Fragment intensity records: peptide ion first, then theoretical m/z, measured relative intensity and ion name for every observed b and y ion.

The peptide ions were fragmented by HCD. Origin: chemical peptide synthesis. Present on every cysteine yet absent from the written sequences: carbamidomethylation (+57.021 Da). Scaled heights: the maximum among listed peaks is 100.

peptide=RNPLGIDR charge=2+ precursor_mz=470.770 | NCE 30
175.119	100	y1
271.151	18	b2
460.251	12	y4
481.288	12	b4
538.310	18	b5
651.394	18	b6
670.388	47	y6
766.421	82	b7
784.431	41	y7

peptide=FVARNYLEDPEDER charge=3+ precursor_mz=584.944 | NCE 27
175.119	5	y1
247.144	13	b2
304.162	23	y2
323.146	54	y5^2+
376.198	9	b6^2+
380.659	12	y6^2+
419.188	7	y3
432.740	2	b7^2+
474.282	2	b4
497.261	4	b8^2+
548.231	10	y4
554.775	4	b9^2+
588.325	6	b5
645.284	100	y5
718.326	1	y11^2+
751.389	38	b6
753.845	58	y12^2+
760.311	33	y6
803.379	11	y13^2+
864.473	23	b7
889.353	38	y7
993.515	13	b8
1002.437	2	y8
1108.542	23	b9

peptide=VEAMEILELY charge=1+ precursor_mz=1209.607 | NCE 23
300.155	1	b3
431.196	2	b4
537.292	2	y4
560.238	12	b5
650.376	3	y5
673.323	45	b6
779.419	2	y6
786.407	41	b7
915.449	100	b8
1028.533	77	b9

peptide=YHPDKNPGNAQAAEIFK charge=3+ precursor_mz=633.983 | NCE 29
147.113	7	y1
294.181	9	y2
301.130	100	b2
407.265	3	y3
536.308	2	y4
547.754	1	b10^2+
573.301	8	y11^2+
607.345	4	y5
630.323	2	y12^2+
647.302	1	b12^2+
678.382	8	y6
682.821	1	b13^2+
694.370	7	y13^2+
747.342	5	b14^2+
751.884	3	y14^2+
800.410	92	y15^2+
803.884	2	b15^2+
806.441	7	y7
877.478	7	y8
991.521	5	y9
1048.542	3	y10
1145.595	29	y11
1259.638	6	y12

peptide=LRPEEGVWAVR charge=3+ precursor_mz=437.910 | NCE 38
175.119	66	y1
270.192	22	b2
274.187	18	y2
345.224	81	y3
484.253	4	b8^2+
496.288	22	b4
531.304	100	y4
625.330	19	b5
630.372	4	y5
682.352	82	b6
687.394	4	y6
781.420	12	b7

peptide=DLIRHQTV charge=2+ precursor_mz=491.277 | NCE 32
110.071	17	immonium H
118.086	13	y1
219.134	30	y2
229.118	27	b2
318.185	12	b5^2+
320.680	2	y5^2+
342.202	3	b3
347.193	5	y3
377.222	12	y6^2+
382.214	84	b6^2+
432.738	49	b7^2+
433.764	11	y7^2+
484.251	8	y4
498.303	49	b4
635.362	100	b5
640.353	36	y5
753.437	53	y6
763.421	32	b6
864.469	4	b7

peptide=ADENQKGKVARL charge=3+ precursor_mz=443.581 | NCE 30
187.071	26	b2
288.203	2	y2
316.114	2	b3
322.216	6	y6^2+
359.240	13	y3
386.264	7	y7^2+
450.293	8	y8^2+
458.309	29	y4
507.314	42	y9^2+
571.836	58	y10^2+
586.404	4	y5
629.349	100	y11^2+
643.425	33	y6
771.520	11	y7

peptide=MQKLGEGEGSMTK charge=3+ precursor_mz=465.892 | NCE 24
147.113	6	y1
248.160	5	y2
260.106	10	b2
344.178	3	b6^2+
355.163	2	y7^2+
379.201	2	y3
437.210	4	b8^2+
466.233	100	y4
501.285	2	b4
504.737	2	y10^2+
509.237	1	b10^2+
523.254	26	y5
568.784	64	y11^2+
632.814	49	y12^2+
652.297	5	y6
687.349	4	b6
709.319	18	y7
895.383	8	y9
1008.467	8	y10

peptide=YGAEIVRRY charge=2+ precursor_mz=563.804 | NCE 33
221.092	10	b2
292.129	4	b3
338.182	2	y2
353.722	5	y5^2+
421.172	4	b4
453.761	2	y7^2+
473.267	5	b8^2+
482.272	100	y8^2+
789.425	1	b7
963.537	1	y8

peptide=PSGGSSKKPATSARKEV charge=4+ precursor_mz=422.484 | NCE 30
118.086	7	y1
185.092	17	b2
242.114	3	b3
299.135	5	b4
320.182	15	y9^3+
345.201	4	y6^2+
365.198	9	b8^2+
395.725	9	y7^2+
413.725	5	b9^2+
431.243	8	y8^2+
463.600	4	y13^3+
479.769	82	y9^2+
482.607	15	y14^3+
501.614	45	y15^3+
523.950	12	b16^3+
530.625	100	y16^3+
543.817	15	y10^2+
601.294	10	b7
602.362	8	y5
607.864	4	y11^2+
651.380	6	y12^2+
689.394	23	y6
694.896	7	y13^2+
723.407	9	y14^2+
729.389	4	b8
751.918	6	y15^2+
790.442	26	y7
861.479	18	y8
958.532	15	y9